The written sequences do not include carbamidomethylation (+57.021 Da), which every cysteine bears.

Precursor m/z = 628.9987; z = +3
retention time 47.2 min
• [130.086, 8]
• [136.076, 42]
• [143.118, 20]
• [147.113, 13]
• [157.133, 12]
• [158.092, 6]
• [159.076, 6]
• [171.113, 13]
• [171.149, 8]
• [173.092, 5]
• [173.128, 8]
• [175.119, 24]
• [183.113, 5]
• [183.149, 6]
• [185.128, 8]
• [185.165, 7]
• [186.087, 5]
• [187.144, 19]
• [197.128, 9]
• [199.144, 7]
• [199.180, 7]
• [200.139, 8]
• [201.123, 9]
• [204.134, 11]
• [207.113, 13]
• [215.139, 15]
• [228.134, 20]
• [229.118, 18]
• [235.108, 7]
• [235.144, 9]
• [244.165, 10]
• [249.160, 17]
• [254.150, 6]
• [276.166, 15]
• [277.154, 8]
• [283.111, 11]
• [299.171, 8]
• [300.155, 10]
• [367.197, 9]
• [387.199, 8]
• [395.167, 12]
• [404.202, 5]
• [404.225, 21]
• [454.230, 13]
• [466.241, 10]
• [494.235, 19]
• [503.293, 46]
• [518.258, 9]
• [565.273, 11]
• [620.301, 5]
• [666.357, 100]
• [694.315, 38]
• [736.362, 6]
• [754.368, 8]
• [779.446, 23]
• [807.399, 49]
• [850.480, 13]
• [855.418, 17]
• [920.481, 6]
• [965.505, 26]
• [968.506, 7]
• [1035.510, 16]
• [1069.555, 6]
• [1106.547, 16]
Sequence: AADHVAELIDAIYVQTR
Certainty: 99%
Could also be: none
Modifications: none | Monoisotopic mass: 1883.9741 Da | From protein: Cobalt chelatase (CbiK) (cbiK, C7GBL6) | Taxon: Roseburia intestinalis | Peptide ends: one end was not made by the enzyme | Residues whose order the peaks leave open: A1-H4
Annotated peaks:
y1	175.119
y2	276.166
y3	404.225
y4	503.293
y5	666.357
y6	779.446
y7	850.480
y8	965.505
b4	395.167
b5	494.235
b6	565.273
b7	694.315
b8	807.399
b8++	404.202
b9	920.481
b10	1035.510
b10++	518.258
b11	1106.547
y1-NH3	158.092
y3-NH3	387.199
a5	466.241
int VA-CO	143.118
int AI-CO	157.133
int VA	171.113
int AI	185.128
int VQ-CO	200.139
int ID-CO	201.123
int VQ	228.134
int ID	229.118
int IY-CO	249.160
int IY	277.154
int VAE	300.155
Imm-Y	136.076

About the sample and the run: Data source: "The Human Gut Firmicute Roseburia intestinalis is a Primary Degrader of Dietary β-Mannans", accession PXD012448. The material is from Roseburia intestinalis L1-82. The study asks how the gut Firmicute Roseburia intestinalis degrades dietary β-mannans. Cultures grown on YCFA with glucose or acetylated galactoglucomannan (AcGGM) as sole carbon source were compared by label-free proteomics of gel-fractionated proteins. Experimental condition: strain: L1-82; genome: PRJNA30005; medium: YCFA with 0.5% glucose; time: mid-exponential phase. enzyme=trypsin. Fragmentation: HCD; instrument: Q Exactive.